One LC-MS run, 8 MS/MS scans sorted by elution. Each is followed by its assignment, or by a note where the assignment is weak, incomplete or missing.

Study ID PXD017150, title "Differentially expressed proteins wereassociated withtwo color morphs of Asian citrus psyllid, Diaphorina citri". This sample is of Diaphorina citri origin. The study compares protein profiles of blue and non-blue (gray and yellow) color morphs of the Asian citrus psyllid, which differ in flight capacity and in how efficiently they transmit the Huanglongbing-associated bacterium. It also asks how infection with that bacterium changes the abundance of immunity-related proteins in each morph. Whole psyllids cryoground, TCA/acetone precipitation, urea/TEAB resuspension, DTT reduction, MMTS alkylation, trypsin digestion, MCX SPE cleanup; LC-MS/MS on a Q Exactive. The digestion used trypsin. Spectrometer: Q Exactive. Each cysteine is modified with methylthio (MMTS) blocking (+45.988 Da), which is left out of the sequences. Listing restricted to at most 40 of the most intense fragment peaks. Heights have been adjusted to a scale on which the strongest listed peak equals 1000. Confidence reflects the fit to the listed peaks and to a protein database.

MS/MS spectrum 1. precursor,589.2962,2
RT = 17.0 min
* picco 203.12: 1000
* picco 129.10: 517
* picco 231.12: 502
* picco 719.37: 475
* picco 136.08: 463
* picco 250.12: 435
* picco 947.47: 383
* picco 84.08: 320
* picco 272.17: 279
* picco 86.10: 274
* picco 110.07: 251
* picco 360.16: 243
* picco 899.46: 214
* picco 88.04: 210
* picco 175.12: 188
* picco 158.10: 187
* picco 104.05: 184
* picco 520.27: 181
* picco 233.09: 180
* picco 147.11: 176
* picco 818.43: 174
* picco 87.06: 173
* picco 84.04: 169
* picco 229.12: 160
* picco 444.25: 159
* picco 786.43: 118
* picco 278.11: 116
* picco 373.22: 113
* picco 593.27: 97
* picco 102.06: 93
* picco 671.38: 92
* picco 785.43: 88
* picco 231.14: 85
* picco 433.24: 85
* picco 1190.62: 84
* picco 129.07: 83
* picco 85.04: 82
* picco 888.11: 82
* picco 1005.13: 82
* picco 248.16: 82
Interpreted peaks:
84.04 immonium E-H2O
84.08 immonium K-NH3
102.06 immonium E
104.05 immonium M
129.07 int GA
129.10 y(1)-H2O
147.11 y(1)
203.12 a(2)
229.12 int VE
231.12 b(2)
231.14 y(2)-NH3
248.16 y(2)
360.16 b(3)
433.24 y(5)
520.27 y(6)
719.37 y(9)
818.43 y(10)
947.47 y(11)
Candidate: MVEVGAASGAGTK (99%)
Modifications: none | Precursor error: -2.6 ppm | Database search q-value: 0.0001

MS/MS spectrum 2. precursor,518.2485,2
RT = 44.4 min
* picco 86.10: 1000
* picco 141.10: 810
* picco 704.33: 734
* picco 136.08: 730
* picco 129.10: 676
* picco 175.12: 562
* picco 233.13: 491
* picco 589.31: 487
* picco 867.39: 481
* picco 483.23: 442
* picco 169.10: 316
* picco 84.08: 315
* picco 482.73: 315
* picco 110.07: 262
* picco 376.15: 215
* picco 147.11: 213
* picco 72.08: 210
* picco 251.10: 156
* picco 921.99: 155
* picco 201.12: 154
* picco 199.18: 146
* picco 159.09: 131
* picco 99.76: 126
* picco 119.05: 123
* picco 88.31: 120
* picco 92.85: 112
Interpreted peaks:
86.10 immonium L/I
136.08 immonium Y
141.10 a(2)
159.09 immonium W
169.10 b(2)
175.12 y(1)
376.15 int PYD
482.73 y(7)++
589.31 y(4)
704.33 y(5)
867.39 y(6)
Candidate: APYDLWDR (99%)
Modifications: none | Precursor error: +0.3 ppm | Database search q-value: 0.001

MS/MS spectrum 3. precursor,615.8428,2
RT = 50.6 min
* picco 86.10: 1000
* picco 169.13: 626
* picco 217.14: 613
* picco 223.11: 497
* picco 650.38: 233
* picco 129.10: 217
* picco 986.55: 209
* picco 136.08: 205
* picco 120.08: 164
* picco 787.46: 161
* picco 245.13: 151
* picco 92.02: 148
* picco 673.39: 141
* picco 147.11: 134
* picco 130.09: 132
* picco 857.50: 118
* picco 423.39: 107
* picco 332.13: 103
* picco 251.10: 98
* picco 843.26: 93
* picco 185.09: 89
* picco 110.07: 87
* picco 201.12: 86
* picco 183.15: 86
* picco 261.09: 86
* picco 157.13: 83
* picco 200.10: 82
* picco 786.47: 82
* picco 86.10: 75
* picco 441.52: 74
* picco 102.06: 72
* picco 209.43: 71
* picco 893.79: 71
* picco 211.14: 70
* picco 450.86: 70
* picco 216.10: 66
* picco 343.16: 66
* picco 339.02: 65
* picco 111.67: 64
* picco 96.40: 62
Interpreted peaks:
86.10 immonium L/I
102.06 immonium E
129.10 y(1)-H2O
130.09 y(1)-NH3
147.11 y(1)
217.14 a(2)
245.13 b(2)
332.13 int MEA
673.39 y(6)
786.47 y(7)
857.50 y(8)
986.55 y(9)
Candidate: IMEAIDLNAIK (99%)
Modifications: none | Precursor error: +1.7 ppm | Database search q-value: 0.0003

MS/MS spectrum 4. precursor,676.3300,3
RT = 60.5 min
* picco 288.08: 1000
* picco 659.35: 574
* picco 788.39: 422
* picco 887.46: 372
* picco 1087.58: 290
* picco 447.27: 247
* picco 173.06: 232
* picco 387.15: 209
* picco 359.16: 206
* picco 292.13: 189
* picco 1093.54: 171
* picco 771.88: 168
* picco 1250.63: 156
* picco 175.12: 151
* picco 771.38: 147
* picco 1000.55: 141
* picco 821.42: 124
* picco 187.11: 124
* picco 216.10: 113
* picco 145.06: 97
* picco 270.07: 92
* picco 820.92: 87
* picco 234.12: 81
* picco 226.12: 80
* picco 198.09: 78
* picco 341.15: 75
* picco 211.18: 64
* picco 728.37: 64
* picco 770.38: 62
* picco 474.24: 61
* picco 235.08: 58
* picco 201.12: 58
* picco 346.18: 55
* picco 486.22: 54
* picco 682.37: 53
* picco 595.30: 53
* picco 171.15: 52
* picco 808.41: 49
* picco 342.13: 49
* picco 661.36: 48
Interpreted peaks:
145.06 a(2)
173.06 b(2)
175.12 y(1)
187.11 int VS
201.12 int SL
270.07 b(3)-H2O
288.08 b(3)
292.13 int SGF
342.13 int EPD
359.16 a(4)
387.15 b(4)
447.27 y(4)
486.22 b(5)
659.35 y(6)
770.38 y(7)-H2O
771.38 y(14)++
771.88 y(14)++ 13C
788.39 y(7)
820.92 y(15)++
821.42 y(15)++ 13C
887.46 y(8)
1000.55 y(9)
1087.58 y(10)
1250.63 y(11)
Candidate: DGDVVSGFYSLVEPDGSKR (99%)
Modifications: none | Precursor error: +1.9 ppm | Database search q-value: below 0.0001

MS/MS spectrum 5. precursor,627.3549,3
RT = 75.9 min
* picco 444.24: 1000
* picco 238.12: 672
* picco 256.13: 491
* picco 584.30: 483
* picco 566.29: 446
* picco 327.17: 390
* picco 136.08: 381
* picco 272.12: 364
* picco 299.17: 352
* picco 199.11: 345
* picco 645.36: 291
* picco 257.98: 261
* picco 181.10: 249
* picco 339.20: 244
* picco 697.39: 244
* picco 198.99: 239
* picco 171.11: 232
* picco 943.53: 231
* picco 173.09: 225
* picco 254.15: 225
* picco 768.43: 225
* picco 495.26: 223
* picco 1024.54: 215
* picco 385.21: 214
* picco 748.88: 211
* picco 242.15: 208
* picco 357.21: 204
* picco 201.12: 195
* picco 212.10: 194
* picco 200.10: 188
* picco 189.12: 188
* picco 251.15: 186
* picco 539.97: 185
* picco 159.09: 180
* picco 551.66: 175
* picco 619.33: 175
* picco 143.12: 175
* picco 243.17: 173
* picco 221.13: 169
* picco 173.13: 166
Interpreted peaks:
171.11 y(2)-H2O
173.09 a(2)
189.12 y(2)
238.12 int PTG-H2O
256.13 int PTG
272.12 b(3)
299.17 int QGI
327.17 int PTGA
357.21 a(4)
385.21 b(4)
444.24 y(5)
495.26 b(5)-H2O
566.29 b(6)-H2O
584.30 b(6)
697.39 b(7)
768.43 b(8)
1024.54 b(11)
Candidate: EAALQALAAQGITVVPTGAV (90%)
Modifications: none | Precursor error: +0.7 ppm | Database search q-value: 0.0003

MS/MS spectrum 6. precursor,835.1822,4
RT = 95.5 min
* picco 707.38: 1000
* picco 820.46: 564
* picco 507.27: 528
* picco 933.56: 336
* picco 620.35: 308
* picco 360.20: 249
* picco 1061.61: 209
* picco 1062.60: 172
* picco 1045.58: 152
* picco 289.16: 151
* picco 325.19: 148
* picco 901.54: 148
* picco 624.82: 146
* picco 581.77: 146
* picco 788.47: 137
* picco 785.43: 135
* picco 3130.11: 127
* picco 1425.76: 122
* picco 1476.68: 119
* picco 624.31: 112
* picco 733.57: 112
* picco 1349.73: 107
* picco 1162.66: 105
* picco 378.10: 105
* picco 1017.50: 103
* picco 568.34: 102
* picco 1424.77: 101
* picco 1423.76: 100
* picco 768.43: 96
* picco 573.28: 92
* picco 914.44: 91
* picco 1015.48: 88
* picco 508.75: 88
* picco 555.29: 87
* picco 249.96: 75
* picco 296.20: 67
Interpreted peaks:
289.16 y(2)
296.20 b(3)-H2O
325.19 int PIN
360.20 y(3)
378.10 int DDM(+15.99)
507.27 y(4)
581.77 b(10)++
620.35 y(5)
707.38 y(6)
785.43 b(7)
820.46 y(7)
933.56 y(8)
1015.48 b(9)
1061.61 y(9)
1162.66 y(10)
1423.76 y(12)
1424.77 y(12) 13C
Candidate: LVTDKEVDDM(+15.99)LAEATGPINFTQLLSLFANR (90%)
Modifications: oxidation on M10 | Precursor error: +2.6 ppm | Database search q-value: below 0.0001

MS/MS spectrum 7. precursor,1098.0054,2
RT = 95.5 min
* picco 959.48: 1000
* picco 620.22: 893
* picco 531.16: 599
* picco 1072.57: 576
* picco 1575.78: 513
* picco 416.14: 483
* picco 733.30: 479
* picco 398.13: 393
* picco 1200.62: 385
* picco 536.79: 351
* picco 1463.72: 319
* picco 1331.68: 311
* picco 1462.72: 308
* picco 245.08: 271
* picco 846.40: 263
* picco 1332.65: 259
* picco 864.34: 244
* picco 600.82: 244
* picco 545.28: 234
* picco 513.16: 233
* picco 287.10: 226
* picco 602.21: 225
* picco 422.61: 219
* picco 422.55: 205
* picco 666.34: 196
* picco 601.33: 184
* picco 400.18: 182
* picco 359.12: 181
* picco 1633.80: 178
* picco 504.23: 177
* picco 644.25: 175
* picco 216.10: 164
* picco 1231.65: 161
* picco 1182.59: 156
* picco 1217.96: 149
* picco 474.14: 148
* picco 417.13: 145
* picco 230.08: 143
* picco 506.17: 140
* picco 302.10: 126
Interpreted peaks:
230.08 int GGD
245.08 int DE
287.10 int GGGD
302.10 int GDE
359.12 int GGDE
417.13 int GDED
504.23 int IQMM
506.17 y(5)
536.79 b(10)++
545.28 b(5)
600.82 b(11)++
602.21 y(7)-H2O
620.22 y(7)
666.34 b(12)++
733.30 y(8)
846.40 b(8)
864.34 y(9)
959.48 b(9)
1072.57 b(10)
1200.62 b(11)
1331.68 b(12)
1462.72 b(13)
1463.72 b(13) 13C
1575.78 b(14)
Candidate: KGMIDTEALIQMMIGGGDEDA (90%)
Modifications: none | Precursor error: +0.3 ppm | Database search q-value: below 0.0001

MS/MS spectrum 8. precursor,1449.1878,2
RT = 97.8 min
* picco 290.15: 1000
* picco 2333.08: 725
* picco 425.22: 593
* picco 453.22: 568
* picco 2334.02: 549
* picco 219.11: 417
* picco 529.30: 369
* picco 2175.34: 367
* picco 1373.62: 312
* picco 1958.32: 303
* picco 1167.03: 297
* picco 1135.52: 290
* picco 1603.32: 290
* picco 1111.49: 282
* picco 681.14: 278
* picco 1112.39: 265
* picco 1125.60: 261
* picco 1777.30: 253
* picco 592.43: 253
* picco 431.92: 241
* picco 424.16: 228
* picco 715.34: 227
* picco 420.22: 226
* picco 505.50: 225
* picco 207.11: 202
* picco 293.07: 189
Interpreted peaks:
219.11 b(2)
290.15 b(3)
425.22 a(4)
453.22 b(4)
1111.49 y(9)
1373.62 y(11)
Candidate: AFAYIPDLGGFQMIVYDLENNESYK (60%)